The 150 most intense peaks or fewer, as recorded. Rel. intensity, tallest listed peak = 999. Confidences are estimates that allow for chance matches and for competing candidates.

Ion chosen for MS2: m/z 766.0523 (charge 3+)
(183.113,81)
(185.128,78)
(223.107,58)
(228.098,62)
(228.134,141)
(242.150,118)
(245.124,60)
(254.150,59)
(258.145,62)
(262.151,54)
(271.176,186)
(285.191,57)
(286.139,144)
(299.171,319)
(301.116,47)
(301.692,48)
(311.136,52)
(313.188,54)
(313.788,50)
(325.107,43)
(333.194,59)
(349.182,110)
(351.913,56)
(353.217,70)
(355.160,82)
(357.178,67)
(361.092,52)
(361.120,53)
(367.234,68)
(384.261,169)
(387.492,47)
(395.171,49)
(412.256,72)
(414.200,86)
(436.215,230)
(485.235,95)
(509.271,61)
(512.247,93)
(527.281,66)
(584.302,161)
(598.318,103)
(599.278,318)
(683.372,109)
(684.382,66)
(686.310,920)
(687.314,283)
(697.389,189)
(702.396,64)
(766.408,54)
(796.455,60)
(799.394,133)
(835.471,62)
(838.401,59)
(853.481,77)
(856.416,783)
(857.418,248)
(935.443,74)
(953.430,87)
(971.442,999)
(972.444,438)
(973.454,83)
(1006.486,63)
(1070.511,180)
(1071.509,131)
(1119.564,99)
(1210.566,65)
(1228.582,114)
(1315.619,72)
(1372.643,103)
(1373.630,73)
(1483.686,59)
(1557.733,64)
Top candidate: LGGAIDAVVGAGSGTVDGLSYSSSR
ID confidence: 99%
Bond coverage: 20 of 24
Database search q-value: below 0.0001
Source protein: DUF541 domain-containing protein (CT1867, Q8KBC2)
Organism: Chlorobaculum tepidum
Measured neutral mass: 2295.135 Da
Order not fixed by the main ion series: L1-G3, G14-T15, S24-R25
Annotated peaks: 262.151 = y2, 349.182 = y3, 436.215 = y4, 599.278 = y5, 686.310 = y6, 799.394 = y7, 856.416 = y8, 971.442 = y9, 1070.511 = y10, 1228.582 = y12, 1315.619 = y13, 1372.643 = y14, 228.134 = b3, 299.171 = b4, 412.256 = b5, 527.281 = b6, 598.318 = b7, 697.389 = b8, 796.455 = b9, 853.481 = b10, 245.124 = y2-NH3, 838.401 = y8-H2O, 953.430 = y9-H2O, 1210.566 = y12-H2O, 509.271 = b6-H2O, 835.471 = b10-H2O, 271.176 = a4, 384.261 = a5, 185.128 = internal AI, 242.150 = internal GAI, 258.145 = internal GTV, 286.139 = internal DAV, 357.178 = internal GAID, 687.314 = y6 13C, 857.418 = y8 13C, 972.444 = y9 13C, 973.454 = y9 13C2, 1071.509 = y10 13C

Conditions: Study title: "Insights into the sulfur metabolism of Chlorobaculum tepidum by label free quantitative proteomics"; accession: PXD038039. Species of origin: Chlorobaculum tepidum TLS. Sample details: material: whole cell lysate; time: 40 hours post incubation. Digestion was done with trypsin. Peptide fragmentation: HCD.